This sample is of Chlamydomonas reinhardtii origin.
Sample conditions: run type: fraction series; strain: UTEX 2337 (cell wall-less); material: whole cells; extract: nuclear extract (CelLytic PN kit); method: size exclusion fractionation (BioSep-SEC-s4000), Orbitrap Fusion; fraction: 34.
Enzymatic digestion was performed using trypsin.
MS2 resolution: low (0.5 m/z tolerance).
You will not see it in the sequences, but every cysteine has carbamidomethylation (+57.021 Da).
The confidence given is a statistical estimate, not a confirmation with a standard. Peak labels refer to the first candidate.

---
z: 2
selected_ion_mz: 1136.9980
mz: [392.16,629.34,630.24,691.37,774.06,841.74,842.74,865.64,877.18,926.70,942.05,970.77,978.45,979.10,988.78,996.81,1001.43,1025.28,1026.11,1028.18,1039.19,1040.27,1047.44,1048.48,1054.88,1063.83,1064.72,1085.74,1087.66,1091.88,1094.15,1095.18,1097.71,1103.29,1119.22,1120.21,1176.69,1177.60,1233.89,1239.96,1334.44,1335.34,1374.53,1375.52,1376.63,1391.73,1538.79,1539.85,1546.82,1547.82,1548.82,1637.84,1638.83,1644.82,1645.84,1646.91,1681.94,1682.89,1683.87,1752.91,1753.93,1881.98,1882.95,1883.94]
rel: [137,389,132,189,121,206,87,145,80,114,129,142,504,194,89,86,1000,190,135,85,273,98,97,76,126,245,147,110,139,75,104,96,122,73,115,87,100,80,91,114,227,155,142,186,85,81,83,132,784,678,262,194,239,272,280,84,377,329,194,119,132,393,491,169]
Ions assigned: y3 at 392.16; y10 at 1097.71; y15 at 1644.82; b5 at 629.34; b9 at 1047.44; b10 at 1176.69; b11 at 1233.89; b13 at 1391.73; b14 at 1538.79; b15 at 1637.84; b16 at 1752.91; b16++ at 877.18; b17 at 1881.98; b19++ at 1063.83; b5 isotope at 630.24; b9 isotope at 1048.48; b10 isotope at 1177.60; b15 isotope at 1638.83; y15 isotope at 1645.84; b16 isotope at 1753.93; b17 isotope at 1882.95
Suggested sequence: RPYPDPGTYEGGTFVDEPFE [0.99]
Monoisotopic mass: 2271.9960 Da | Mass error: -6.4 ppm | Share of listed intensity explained: 30% | Cleavages seen: 10 of 19 | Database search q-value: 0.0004 | Protein match: PI3K/PI4K catalytic domain-containing protein (CHLRE_16g672049v5, A8J3D6) | Location: 504-523 | Organism: Chlamydomonas reinhardtii | Measured neutral mass: 2271.981 Da | Residues whose order the peaks leave open: R1-D5, P6-Y9, G12-T13, P18-F19